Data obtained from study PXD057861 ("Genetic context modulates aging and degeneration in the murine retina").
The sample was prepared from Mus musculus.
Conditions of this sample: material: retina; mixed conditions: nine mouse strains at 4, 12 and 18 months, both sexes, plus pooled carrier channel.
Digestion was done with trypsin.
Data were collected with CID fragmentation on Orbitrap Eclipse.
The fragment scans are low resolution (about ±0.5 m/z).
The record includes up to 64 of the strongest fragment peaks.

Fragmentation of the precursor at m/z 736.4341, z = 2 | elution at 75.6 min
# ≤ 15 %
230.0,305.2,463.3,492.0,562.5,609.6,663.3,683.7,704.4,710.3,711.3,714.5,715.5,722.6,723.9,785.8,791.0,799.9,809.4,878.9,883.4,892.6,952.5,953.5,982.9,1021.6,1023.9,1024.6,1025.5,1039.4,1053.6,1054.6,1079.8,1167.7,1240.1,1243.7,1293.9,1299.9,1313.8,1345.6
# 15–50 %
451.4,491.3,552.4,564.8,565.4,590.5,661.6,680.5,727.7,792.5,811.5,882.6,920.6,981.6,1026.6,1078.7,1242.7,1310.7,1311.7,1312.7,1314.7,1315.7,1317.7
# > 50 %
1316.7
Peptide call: [TMTpro]-WVAMQTK[TMTpro] (0.99)
Precursor error: +1.5 ppm | Explained intensity: 39% | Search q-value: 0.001 | Neutral mass: 1470.854 Da | Order taken from the database: none
Fragment ions: y(1) at 451.4, a(1) at 463.3, b(1) at 491.3, y(2) at 552.4, a(2) at 562.5, b(2) at 590.5, b(3) at 661.6, y(3) at 680.5, precursor-18^2 at 727.7, b(4) at 792.5, y(4) at 811.5, y(5) at 882.6, y(5)+i at 883.4, a(5) at 892.6, b(5) at 920.6, y(6) at 981.6, b(6) at 1021.6